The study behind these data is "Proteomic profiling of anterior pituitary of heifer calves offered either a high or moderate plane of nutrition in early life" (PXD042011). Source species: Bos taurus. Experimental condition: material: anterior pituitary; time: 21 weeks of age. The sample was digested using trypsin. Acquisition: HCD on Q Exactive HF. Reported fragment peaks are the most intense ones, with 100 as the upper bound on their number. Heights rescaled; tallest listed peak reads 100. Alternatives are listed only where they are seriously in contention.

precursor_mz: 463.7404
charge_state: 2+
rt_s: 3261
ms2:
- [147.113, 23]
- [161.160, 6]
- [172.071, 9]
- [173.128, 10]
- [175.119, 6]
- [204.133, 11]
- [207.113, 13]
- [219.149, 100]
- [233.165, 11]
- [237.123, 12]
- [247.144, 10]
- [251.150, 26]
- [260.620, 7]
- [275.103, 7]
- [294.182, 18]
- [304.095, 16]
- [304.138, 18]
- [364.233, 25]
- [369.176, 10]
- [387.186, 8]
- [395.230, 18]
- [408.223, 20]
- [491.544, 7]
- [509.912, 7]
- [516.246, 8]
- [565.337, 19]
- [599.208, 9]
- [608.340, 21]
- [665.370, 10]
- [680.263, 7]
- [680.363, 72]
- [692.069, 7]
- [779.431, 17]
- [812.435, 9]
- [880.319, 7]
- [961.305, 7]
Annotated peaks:
- y1, 147.113
- y2, 204.133
- y4, 408.223
- y6, 608.340
- y8, 812.435
- b2, 172.071
Call: NGFSLGFGK
Reliability: very strong
Mods: none; Precursor mass error: +0.5 ppm; Share of listed intensity explained: 16%; Source protein: Palmitoyltransferase (ZDHHC2, G3MXF3); Protein positions: 257-265; Taxon: Bos taurus; Order not fixed by the main ion series: S4-L5, G6-F7